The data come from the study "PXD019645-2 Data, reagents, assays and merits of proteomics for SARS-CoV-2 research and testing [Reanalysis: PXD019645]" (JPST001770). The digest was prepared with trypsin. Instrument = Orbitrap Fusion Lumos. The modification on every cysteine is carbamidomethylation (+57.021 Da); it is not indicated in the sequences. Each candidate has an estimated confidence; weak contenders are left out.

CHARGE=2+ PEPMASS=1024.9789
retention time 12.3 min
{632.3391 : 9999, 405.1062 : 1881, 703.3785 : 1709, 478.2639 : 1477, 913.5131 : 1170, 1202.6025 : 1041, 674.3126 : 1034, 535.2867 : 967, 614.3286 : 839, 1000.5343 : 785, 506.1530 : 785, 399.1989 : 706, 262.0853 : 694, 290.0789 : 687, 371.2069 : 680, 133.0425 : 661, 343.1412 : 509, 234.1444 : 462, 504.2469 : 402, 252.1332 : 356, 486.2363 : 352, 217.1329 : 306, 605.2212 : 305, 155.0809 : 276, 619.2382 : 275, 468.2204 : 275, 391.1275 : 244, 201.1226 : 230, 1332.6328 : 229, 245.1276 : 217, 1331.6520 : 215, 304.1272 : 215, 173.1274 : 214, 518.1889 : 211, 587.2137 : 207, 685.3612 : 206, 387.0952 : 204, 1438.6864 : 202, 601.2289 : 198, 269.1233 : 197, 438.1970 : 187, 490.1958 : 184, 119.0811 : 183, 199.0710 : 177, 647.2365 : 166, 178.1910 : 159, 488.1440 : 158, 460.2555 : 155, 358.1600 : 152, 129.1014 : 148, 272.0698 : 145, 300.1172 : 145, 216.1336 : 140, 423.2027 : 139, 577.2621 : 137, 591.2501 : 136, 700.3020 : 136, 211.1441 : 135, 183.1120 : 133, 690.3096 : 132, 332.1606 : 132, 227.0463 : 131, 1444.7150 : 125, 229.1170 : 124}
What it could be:
  VTCEDLESDSPLAPGPFSK (near certain, 99%)
PTMs: only the fixed ones
Precursor error: +1.2 ppm
Intensity explained: 85%
Bonds covered: 12 of 18
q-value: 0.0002
Measured neutral mass: 2047.943 Da
Order taken from the database: V1-T2, C3-E4, S8-D9, P11-L12, P16-F17, S18-K19
Peak labels: y1-H2O (129.10), immonium C(cam) (133.04), internal PG (155.08), a2 (173.13), b2-H2O (183.11), b2 (201.12), internal PL (211.14), y2-H2O (216.13), internal PF-CO (217.13), internal DL (229.12), y2 (234.14), internal PF (245.13), internal PGP (252.13), internal TC (262.09), internal CE-H2O (272.07), internal CE (290.08), internal DSP (300.12), internal PFS (332.16), b3-H2O (343.14), internal EDL (358.16), internal CED-H2O (387.10), internal TCE (391.13), internal PGPF (399.20), internal CED (405.11), y4-H2O (460.26), y4 (478.26), internal PGPFS (486.24), b4 (490.20), internal TCED (506.15), internal CEDL (518.19), y5 (535.29), b5-H2O (587.21), b5 (605.22), y6-H2O (614.33), y6 (632.34), y7-H2O (685.36), b6-H2O (700.30), y7 (703.38), y9 (913.51), y10 (1000.53), y12 (1202.60), y13 (1331.65), y14 (1444.72)